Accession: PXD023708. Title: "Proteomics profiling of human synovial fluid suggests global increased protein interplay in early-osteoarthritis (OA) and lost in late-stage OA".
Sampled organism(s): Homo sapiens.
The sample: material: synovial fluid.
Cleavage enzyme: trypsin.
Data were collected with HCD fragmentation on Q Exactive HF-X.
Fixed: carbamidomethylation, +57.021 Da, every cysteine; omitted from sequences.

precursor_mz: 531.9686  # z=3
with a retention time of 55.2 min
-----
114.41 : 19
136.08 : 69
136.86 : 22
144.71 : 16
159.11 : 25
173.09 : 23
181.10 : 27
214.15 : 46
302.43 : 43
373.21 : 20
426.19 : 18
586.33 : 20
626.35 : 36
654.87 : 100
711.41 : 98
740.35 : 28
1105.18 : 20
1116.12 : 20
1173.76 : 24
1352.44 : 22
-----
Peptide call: ATLGPAVRPLPW[Dioxidation]QR
Confidence: very low
Runners-up: none close
Ion assignments: 173.09 b2+; 626.35 y10++; 654.87 y11++; 711.41 y12++